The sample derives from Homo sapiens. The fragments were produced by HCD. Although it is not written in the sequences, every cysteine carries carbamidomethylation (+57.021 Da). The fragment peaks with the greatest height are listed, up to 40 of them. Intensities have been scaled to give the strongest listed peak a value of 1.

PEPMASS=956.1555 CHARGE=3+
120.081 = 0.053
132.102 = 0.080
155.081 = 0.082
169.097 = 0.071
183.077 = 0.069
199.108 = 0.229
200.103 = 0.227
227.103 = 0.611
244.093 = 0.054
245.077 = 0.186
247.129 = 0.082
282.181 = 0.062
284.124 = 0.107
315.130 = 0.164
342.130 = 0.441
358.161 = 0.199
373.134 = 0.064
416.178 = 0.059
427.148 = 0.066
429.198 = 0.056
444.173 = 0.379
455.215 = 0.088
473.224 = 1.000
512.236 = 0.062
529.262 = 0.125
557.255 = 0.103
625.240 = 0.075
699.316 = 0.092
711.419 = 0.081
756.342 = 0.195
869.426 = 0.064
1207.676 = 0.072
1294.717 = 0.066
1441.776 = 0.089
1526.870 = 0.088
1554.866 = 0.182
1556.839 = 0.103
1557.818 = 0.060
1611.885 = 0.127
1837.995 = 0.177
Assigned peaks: 473.224 = y(4); 227.103 = internal PE; 342.130 = internal PED; 444.173 = b(4); 199.108 = internal PE-CO; 200.103 = b(2); 358.161 = y(3)-H2O; 756.342 = y(7); 245.077 = internal DE; 315.130 = b(3); 529.262 = a(5); 284.124 = internal GPE; 557.255 = b(5); 699.316 = y(6); 455.215 = y(4)-H2O; 247.129 = y(2); 155.081 = internal GP; 132.102 = y(1); 169.097 = internal PA; 183.077 = b(2)-NH3; 427.148 = b(4)-NH3; 869.426 = y(8); 373.134 = internal QDE; 282.181 = internal IPA; 416.178 = a(4); 244.093 = internal QD; 120.081 = immonium F
Top candidate: AQDEIPALSVSRPQTGLSFLGPEPEDL
Reliability: 0.90
Also possible: none
PTMs: none | Calculated monoisotopic mass: 2865.4396 Da | Precursor mass error: +1.8 ppm | Bond coverage: 10 of 26 | From protein: 26S proteasome regulatory subunit 6B (PSMC4, P43686) | Residues: 11-37 | Species: Homo sapiens | Order not shown by the fragments: A1-Q2, P6-F19, P22-E23, P24-E25